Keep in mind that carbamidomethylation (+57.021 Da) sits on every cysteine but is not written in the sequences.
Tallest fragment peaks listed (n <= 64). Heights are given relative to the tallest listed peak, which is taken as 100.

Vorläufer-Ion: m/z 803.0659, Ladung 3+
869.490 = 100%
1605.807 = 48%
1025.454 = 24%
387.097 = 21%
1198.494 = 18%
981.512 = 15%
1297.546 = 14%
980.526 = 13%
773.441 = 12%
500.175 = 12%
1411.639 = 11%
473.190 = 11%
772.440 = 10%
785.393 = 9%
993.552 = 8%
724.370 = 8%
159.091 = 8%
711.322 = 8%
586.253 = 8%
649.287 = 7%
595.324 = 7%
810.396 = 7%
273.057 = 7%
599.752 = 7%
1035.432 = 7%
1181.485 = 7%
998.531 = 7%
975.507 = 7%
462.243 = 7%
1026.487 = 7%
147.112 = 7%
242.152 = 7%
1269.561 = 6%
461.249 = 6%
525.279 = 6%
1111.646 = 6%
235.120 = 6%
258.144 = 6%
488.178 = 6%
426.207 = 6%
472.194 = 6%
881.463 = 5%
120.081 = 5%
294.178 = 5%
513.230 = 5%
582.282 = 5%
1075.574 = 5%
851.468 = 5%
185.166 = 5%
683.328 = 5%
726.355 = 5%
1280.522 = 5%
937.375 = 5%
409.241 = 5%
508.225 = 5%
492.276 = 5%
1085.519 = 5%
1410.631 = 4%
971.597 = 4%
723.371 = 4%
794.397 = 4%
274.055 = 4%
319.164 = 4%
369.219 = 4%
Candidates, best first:
1. WGEDPHSQGGFVLQPPTLWQK, probability 90%
PTMs: none | Share of listed intensity explained: 40% | Bonds covered: 9 of 20 | Species: Sus scrofa | Stretches of unproven order: W1-D4, P5-Q8, G9-F11, P16-L18, W19-Q20
Labelled peaks: 869.490 (y7), 1198.494 (b11), 1297.546 (b12), 980.526 (y8-NH3), 772.440 (y6), 159.091 (Imm-W), 649.287 (b12²⁺), 595.324 (int(PPTLW)), 599.752 (b11²⁺), 1181.485 (b11-NH3), 147.112 (y1), 1269.561 (a12), 461.249 (y3), 258.144 (y2-NH3), 488.178 (b4), 120.081 (Imm-F), 851.468 (y7-H2O), 1280.522 (b12-NH3), 937.375 (b8), 1410.631 (b13)

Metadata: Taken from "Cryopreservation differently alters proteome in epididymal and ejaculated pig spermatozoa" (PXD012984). The specimen is from Sus scrofa domesticus. The sample: material: spermatozoa. Protein digestion was performed with trypsin. Instrument used: TripleTOF 5600.